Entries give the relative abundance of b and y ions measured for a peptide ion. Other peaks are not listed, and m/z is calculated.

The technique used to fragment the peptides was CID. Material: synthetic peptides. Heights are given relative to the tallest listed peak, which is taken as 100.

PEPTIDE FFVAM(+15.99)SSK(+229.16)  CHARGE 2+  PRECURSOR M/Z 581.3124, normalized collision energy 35
295.144 : 49 (b2);
349.191 : 16 (y4++);
376.276 : 47 (y1);
384.710 : 12 (y5++);
394.213 : 35 (b3);
434.244 : 50 (y6++);
463.308 : 52 (y2);
465.250 : 20 (b4);
507.778 : 10 (y7++);
550.340 : 100 (y3);
612.285 : 32 (b5);
697.375 : 65 (y4);
699.317 : 15 (b6);
768.412 : 95 (y5);
786.349 : 10 (b7);
867.481 : 25 (y6)

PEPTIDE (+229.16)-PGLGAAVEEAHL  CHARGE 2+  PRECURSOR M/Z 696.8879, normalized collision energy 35
269.161 : 9 (y2);
340.198 : 4 (y3);
384.244 : 2 (b2);
469.241 : 41 (y4);
497.328 : 5 (b3);
505.269 : 2 (y10++);
533.780 : 1 (y11++);
554.350 : 2 (b4);
598.283 : 8 (y5);
625.387 : 12 (b5);
631.341 : 100 (b11++);
768.389 : 3 (y7);
795.493 : 14 (b7);
839.426 : 2 (y8);
896.447 : 4 (y9);
924.535 : 9 (b8);
1009.531 : 1 (y10);
1053.578 : 16 (b9);
1066.553 : 1 (y11);
1124.615 : 38 (b10)

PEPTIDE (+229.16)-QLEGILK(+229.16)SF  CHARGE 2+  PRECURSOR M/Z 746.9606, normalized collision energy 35
358.229 : 31 (b1);
471.313 : 21 (b2);
511.808 : 2 (y7++);
568.350 : 1 (y8++);
600.355 : 57 (b3);
610.376 : 25 (y3);
620.905 : 88 (b7++);
657.377 : 21 (b4);
664.421 : 100 (b8++);
723.460 : 36 (y4);
770.461 : 24 (b5);
836.544 : 6 (y5);
883.545 : 23 (b6);
893.566 : 55 (y6);
1022.608 : 28 (y7);
1135.692 : 37 (y8)

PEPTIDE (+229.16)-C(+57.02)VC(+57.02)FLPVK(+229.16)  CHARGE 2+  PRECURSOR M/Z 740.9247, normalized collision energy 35
376.276 : 32 (y1);
390.201 : 22 (b1);
475.344 : 3 (y2);
489.269 : 16 (b2);
572.397 : 100 (y3);
649.300 : 17 (b3);
685.481 : 21 (y4);
796.368 : 34 (b4);
832.549 : 11 (y5);
909.452 : 74 (b5);
992.580 : 25 (y6);
1006.505 : 2 (b6);
1091.648 : 15 (y7);
1105.574 : 17 (b7)

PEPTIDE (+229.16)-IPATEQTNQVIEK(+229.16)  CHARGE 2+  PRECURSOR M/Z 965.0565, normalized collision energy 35
343.254 : 24 (b1);
376.276 : 13 (y1);
505.318 : 13 (y2);
511.344 : 2 (b3);
612.392 : 2 (b4);
618.402 : 21 (y3);
717.471 : 14 (y4);
741.434 : 7 (b5);
793.933 : 38 (y12++);
845.529 : 6 (y5);
869.493 : 5 (b6);
970.541 : 1 (b7);
1060.620 : 11 (y7);
1084.584 : 3 (b8);
1188.679 : 12 (y8);
1212.642 : 6 (b9);
1311.711 : 8 (b10);
1317.721 : 6 (y9);
1418.769 : 6 (y10);
1424.795 : 9 (b11);
1489.806 : 2 (y11);
1553.837 : 10 (b12);
1586.859 : 100 (y12)

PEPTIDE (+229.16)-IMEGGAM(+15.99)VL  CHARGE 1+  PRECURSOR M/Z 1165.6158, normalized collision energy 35
343.254 : 2 (b1);
474.295 : 5 (b2);
603.337 : 17 (b3);
660.359 : 6 (b4);
692.328 : 3 (y7);
717.380 : 10 (b5);
788.417 : 24 (b6);
823.369 : 6 (y8);
935.453 : 49 (b7);
1034.521 : 100 (b8)

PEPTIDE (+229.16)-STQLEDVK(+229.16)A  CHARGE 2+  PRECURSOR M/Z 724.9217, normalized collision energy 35
317.202 : 6 (b1);
418.250 : 5 (b2);
447.313 : 15 (y2);
546.308 : 96 (b3);
659.393 : 13 (b4);
661.408 : 18 (y4);
680.398 : 54 (b8++);
788.435 : 15 (b5);
790.451 : 17 (y5);
903.462 : 100 (b6);
1002.531 : 12 (b7);
1031.593 : 5 (y7);
1132.641 : 9 (y8)

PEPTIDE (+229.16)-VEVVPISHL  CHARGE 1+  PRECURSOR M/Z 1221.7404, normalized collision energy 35
356.193 : 1 (y3);
458.281 : 25 (b2);
557.350 : 41 (b3);
566.330 : 20 (y5);
656.418 : 100 (b4);
665.398 : 5 (y6);
753.471 : 8 (b5);
764.466 : 3 (y7);
866.555 : 29 (b6);
893.509 : 7 (y8);
953.587 : 22 (b7);
1090.646 : 27 (b8)

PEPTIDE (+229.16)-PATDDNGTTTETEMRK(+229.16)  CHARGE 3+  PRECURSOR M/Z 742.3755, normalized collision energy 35
327.223 : 4 (b1);
332.212 : 36 (y3++);
376.276 : 32 (y1);
396.734 : 2 (y4++);
398.260 : 18 (b2);
447.257 : 46 (y5++);
499.308 : 12 (b3);
511.779 : 11 (y6++);
532.377 : 4 (y2);
562.303 : 12 (y7++);
612.826 : 9 (y8++);
614.335 : 79 (b4);
663.417 : 23 (y3);
691.861 : 20 (y10++);
729.362 : 68 (b5);
748.882 : 59 (y11++);
792.460 : 5 (y4);
806.396 : 100 (y12++);
843.405 : 11 (b6);
863.909 : 14 (y13++);
893.508 : 12 (y5);
900.426 : 12 (b7);
914.433 : 36 (y14++);
925.425 : 23 (b15++);
949.952 : 23 (y15++);
1001.474 : 14 (b8);
1022.550 : 5 (y6);
1102.521 : 5 (b9);
1123.598 : 9 (y7);
1203.569 : 2 (b10);
1224.646 : 7 (y8);
1325.693 : 4 (y9);
1332.612 : 14 (b11);
1382.715 : 2 (y10);
1496.758 : 2 (y11);
1562.702 : 7 (b13)

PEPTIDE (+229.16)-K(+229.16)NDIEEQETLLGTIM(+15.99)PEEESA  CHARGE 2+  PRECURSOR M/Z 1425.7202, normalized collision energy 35
587.428 : 6 (b1);
661.268 : 46 (y6);
701.471 : 7 (b2);
808.303 : 18 (y7);
816.498 : 41 (b3);
829.954 : 22 (b10++);
886.496 : 17 (b11++);
915.006 : 13 (b12++);
921.387 : 3 (y8);
929.582 : 9 (b4);
965.530 : 15 (b13++);
1022.435 : 11 (y9);
1058.625 : 21 (b5);
1079.456 : 14 (y10);
1095.590 : 39 (b15++);
1187.667 : 22 (b6);
1192.540 : 14 (y11);
1208.638 : 7 (b17++);
1273.159 : 10 (b18++);
1305.624 : 14 (y12);
1315.726 : 20 (b7);
1337.680 : 22 (b19++);
1381.196 : 7 (b20++);
1444.768 : 24 (b8);
1535.714 : 1 (y14);
1545.816 : 21 (b9);
1658.900 : 55 (b10);
1663.773 : 2 (y15);
1771.984 : 100 (b11);
1792.816 : 1 (y16);
1829.006 : 20 (b12);
1930.053 : 15 (b13)

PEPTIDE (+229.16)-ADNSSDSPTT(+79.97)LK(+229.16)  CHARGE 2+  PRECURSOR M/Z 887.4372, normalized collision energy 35
301.207 : 2 (b1);
376.276 : 22 (y1);
416.234 : 20 (b2);
489.360 : 32 (y2);
530.277 : 3 (b3);
617.309 : 4 (b4);
670.374 : 1 (y3);
704.341 : 4 (b5);
771.422 : 6 (y4);
819.368 : 100 (b6);
868.474 : 8 (y5);
906.400 : 12 (b7);
955.506 : 34 (y6);
1003.453 : 2 (b8);
1070.533 : 2 (y7);
1104.501 : 2 (b9);
1157.565 : 2 (y8);
1244.597 : 2 (y9);
1358.640 : 8 (y10);
1398.599 : 3 (b11);
1473.667 : 2 (y11)